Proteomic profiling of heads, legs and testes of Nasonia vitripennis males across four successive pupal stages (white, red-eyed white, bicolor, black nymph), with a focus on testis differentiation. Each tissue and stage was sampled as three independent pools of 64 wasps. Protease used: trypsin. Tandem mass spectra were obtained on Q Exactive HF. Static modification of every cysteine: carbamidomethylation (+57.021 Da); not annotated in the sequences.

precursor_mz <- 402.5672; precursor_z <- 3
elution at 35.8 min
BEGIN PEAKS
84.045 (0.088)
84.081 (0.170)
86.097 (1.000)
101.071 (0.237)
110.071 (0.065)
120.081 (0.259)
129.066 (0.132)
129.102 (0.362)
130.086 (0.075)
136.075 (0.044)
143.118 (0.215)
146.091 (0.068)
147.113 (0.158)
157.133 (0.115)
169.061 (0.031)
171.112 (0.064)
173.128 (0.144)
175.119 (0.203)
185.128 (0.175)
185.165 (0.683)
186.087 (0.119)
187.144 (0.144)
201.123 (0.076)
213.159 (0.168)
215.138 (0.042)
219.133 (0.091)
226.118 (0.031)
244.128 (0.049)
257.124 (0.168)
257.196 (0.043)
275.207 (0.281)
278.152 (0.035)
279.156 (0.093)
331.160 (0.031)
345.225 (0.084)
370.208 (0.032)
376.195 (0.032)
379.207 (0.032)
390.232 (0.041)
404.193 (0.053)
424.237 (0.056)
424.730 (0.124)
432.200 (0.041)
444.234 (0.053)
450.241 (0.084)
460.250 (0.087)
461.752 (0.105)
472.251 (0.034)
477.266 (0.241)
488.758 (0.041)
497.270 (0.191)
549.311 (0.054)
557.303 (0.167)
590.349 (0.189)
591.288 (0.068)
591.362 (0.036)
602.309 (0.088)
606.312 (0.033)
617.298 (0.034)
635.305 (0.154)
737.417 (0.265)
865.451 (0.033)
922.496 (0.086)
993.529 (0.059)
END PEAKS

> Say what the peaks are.
86.10,Imm-L/I
185.17,a2
129.10,y1-H2O
275.21,y2
737.42,y6
120.08,Imm-F
477.27,y4
101.07,Imm-Q
497.27,y9^2+
590.35,y5
185.13,int IA
84.08,Imm-K-NH3
213.16,b2
257.12,int AGQ
147.11,y1
173.13,int LS-CO
129.07,int AG
424.73,y7-NH3^2+
186.09,int GQ
157.13,int IA-CO
461.75,y8^2+
84.05,Imm-Q-NH3
922.50,y8
201.12,int LS
130.09,y1-NH3
993.53,y9
424.24,y7-H2O^2+
404.19,int AGQF
244.13,int DK
257.20,y2-H2O
390.23,y3
488.76,y9-NH3^2+
370.21,int IAGQ
331.16,int SDK

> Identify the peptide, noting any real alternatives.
{"VIAGQFLSDKK": "99%"}

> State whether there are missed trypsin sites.
The missed-cleavage count is 1, with no cut after K10.